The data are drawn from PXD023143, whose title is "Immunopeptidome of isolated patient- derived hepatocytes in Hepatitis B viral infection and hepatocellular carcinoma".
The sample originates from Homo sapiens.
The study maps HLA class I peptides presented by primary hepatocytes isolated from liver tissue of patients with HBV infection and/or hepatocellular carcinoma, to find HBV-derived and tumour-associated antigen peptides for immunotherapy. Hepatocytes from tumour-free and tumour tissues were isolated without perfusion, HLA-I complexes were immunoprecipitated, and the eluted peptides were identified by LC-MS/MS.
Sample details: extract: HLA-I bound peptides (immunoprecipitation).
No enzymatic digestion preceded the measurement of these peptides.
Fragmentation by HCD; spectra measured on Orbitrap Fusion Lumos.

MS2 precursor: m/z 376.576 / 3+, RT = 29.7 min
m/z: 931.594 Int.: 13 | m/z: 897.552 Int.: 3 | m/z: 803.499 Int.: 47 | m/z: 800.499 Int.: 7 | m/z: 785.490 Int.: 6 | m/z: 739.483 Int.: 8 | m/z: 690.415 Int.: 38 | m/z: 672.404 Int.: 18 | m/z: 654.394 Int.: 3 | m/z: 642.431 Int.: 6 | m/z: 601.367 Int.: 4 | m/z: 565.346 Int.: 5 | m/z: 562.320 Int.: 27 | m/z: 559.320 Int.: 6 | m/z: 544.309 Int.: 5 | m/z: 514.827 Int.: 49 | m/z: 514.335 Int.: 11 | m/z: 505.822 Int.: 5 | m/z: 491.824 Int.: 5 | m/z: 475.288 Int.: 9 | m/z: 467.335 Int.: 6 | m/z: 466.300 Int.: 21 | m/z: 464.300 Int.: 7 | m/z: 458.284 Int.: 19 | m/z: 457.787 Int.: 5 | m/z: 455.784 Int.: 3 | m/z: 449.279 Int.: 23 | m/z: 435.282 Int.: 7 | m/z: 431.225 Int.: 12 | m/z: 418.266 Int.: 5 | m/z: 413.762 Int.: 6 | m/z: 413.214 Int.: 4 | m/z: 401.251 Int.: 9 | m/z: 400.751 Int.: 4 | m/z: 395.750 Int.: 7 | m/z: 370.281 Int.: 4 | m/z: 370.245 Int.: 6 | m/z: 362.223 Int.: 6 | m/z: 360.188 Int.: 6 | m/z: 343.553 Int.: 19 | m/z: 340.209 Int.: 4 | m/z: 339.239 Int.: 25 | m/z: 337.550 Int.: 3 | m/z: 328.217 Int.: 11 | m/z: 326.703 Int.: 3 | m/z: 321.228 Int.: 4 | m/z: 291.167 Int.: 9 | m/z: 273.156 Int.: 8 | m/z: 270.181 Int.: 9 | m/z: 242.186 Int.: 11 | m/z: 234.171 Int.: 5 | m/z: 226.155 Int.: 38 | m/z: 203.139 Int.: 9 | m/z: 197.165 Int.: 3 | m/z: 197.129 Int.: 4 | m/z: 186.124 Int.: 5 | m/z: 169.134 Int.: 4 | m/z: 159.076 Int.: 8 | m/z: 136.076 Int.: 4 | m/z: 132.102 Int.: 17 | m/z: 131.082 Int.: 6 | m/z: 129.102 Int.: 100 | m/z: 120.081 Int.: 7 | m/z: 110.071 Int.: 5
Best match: VPKLKSGKSAL
Est. probability: 0.99
Modified residues: none | Calculated mass: 1126.7074 Da | Cleavages seen: 9 of 10 | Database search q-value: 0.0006 | Source protein: Synaptotagmin-like protein 4 (SYTL4, Q96C24) | Position in protein: 185-195 | Order not fixed by the main ion series: K8-S9
Fragment matches:
132.102  y1
169.134  a2
197.129  b2
203.139  y2
273.156  internal-KSG
339.239  internal-PKL
343.553  y10+++
360.188  internal-SGKS
370.281  internal-KLK
401.251  internal-KSGK
418.266  y4
457.787  y9-NH3++
466.300  y9++
467.335  internal-PKLK
475.288  y5
505.822  y10-H2O++
514.827  y10++
544.309  y6-H2O
562.320  y6
672.404  y7-H2O
690.415  y7
785.490  y8-H2O
803.499  y8
931.594  y9